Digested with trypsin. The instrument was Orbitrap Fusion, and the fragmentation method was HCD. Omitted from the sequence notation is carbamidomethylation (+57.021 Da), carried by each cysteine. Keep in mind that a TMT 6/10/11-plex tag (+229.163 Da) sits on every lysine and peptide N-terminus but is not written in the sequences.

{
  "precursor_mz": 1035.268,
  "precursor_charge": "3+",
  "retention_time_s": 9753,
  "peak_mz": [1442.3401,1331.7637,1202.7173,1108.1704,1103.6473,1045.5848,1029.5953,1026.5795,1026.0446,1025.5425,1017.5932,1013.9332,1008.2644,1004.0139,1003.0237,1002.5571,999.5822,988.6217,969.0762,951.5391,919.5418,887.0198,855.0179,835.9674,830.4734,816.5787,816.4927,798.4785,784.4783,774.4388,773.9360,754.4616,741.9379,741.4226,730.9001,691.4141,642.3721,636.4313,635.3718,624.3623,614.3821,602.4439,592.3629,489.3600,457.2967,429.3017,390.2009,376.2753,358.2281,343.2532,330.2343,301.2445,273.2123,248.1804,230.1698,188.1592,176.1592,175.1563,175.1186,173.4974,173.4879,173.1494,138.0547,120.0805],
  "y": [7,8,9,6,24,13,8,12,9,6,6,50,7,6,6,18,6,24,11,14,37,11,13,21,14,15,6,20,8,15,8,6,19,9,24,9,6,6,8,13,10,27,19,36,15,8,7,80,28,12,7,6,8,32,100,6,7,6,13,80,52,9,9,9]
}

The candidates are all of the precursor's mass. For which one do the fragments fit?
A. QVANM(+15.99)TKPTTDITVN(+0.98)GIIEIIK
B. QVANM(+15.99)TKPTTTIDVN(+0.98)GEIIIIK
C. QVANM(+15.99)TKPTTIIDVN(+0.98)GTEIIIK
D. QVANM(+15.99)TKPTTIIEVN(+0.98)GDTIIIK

Candidate D. Totals of matched b and y ions: 8 for A, 8 for B, 11 for C and 16 for D.

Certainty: 98%
Peak labels: 230.1698 tag ion, 330.2343 a1+, 358.2281 b1+, 376.2753 y1+, 429.3017 a2+, 457.2967 b2+, 489.3600 y2+, 602.4439 y3+, 614.3821 a4+, 624.3623 b7++, 642.3721 b4+, 773.9360 b10++, 816.5787 y5+, 830.4734 b11++, 887.0198 b12++, 951.5391 b13++, 988.6217 y7+, 1013.9332 precursor-CH4SO+++, 1029.5953 precursor-NH3+++, 1103.6473 y8+, 1202.7173 y9+, 1331.7637 y10+